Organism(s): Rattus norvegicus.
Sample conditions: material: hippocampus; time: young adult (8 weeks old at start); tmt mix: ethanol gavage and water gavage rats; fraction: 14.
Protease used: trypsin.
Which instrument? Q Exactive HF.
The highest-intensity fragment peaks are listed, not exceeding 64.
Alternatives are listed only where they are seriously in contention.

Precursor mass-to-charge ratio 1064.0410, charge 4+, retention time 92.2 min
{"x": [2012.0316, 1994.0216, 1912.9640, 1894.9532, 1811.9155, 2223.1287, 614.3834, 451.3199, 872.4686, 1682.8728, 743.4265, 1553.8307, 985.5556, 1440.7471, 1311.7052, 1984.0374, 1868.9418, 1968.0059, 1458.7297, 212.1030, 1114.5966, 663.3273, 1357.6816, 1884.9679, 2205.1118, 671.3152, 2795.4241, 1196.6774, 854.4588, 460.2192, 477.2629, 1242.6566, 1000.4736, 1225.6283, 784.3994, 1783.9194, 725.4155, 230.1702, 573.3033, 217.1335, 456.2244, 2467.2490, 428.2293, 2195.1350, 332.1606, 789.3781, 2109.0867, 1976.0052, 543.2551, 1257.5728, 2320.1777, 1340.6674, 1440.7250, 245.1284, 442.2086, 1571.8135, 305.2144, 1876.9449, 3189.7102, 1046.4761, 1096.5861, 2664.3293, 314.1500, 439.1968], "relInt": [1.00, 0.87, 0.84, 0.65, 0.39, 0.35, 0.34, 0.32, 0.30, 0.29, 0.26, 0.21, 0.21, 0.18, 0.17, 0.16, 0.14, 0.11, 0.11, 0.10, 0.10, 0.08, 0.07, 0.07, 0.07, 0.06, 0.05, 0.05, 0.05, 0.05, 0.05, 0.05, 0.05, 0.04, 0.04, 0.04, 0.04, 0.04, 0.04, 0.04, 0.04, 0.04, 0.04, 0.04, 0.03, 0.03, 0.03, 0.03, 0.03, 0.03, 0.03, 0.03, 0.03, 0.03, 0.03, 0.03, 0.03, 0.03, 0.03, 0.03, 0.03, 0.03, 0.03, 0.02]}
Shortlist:
  [+304.2071]-GDADTK[+304.2071]DELEETVPNPFSQLTDQELEEYK[+304.2071] - high, 99%
Modified residues: a TMTpro tag on the N-terminus, a TMTpro tag on K6 and a TMTpro tag on K29; Molecular formula: C167[13C]21H293N37[15N]6O67; Precursor error: -0.5 ppm; Share of listed intensity explained: 93%; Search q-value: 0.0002; Neutral mass: 4252.135 Da
Peak identities: 451.3199 -> y1, 614.3834 -> y2, 743.4265 -> y3, 872.4686 -> y4, 985.5556 -> y5, 1114.5966 -> y6, 1242.6566 -> y7, 1357.6816 -> y8, 1458.7297 -> y9, 1571.8135 -> y10, 477.2629 -> b2, 663.3273 -> b4, 1196.6774 -> b6, 1311.7052 -> b7, 1440.7471 -> b8, 1553.8307 -> b9, 1682.8728 -> b10, 1811.9155 -> b11, 1912.9640 -> b12, 2012.0316 -> b13, 2109.0867 -> b14, 2223.1287 -> b15, 2320.1777 -> b16, 2467.2490 -> b17, 2795.4241 -> b20, 725.4155 -> y3-18, 854.4588 -> y4-18, 428.2293 -> y4-17^2+, 1096.5861 -> y6-18, 1225.6283 -> y7-17, 1440.7250 -> y9-18, 1894.9532 -> b12-18, 1994.0216 -> b13-18, 2205.1118 -> b15-18, 2664.3293 -> b19-18, 1783.9194 -> a11, 1884.9679 -> a12, 1984.0374 -> a13, 2195.1350 -> a15, 212.1030 -> internal PN, 217.1335 -> internal PF-28, 245.1284 -> internal PF, 314.1500 -> internal PFS-18, 332.1606 -> internal PFS, 456.2244 -> internal PNPF, 460.2192 -> internal PFSQ, 543.2551 -> internal PNPFS, 573.3033 -> internal PFSQL, 671.3152 -> internal PNPFSQ, 305.2144 -> tag ion